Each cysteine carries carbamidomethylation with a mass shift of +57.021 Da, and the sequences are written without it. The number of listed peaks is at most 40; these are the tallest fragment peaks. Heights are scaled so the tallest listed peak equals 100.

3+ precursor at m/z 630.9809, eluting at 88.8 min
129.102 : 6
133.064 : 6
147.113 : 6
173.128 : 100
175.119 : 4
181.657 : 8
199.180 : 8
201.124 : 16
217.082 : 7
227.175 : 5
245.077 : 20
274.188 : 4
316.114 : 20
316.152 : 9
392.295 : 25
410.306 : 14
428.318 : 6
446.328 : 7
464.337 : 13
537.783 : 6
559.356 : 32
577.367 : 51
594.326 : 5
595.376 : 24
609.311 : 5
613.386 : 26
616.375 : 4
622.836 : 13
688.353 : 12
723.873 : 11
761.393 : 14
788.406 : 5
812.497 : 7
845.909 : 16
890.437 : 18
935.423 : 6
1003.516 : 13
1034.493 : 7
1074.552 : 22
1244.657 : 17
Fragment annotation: 129.102 = y1-H2O, 147.113 = y1, 173.128 = a2, 201.124 = b2, 217.082 = int. DE-CO, 245.077 = int. DE, 316.114 = int. DEA, 316.152 = b3, 537.783 = y9++, 594.326 = y10++, 622.836 = y11++, 688.353 = y12++, 723.873 = y13++, 761.393 = y6, 845.909 = y15++, 890.437 = y7, 1003.516 = y8, 1074.552 = y9, 1244.657 = y11
Top hit: SIDEAMGLAIEHSYQVK (0.99)
Modifications: none; Molecular formula: C82H131N21O28S; Precursor error: +0.8 ppm; Explained intensity: 55%; Backbone bonds with an ion: 11 of 16; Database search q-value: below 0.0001; Protein's organism: Mycobacterium tuberculosis; Measured neutral mass: 1889.921 Da

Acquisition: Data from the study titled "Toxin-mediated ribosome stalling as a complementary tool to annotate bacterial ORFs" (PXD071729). Taxonomy: Mycobacterium tuberculosis H37Rv. Digestion: trypsin. What were the spectra measured on? Orbitrap Eclipse.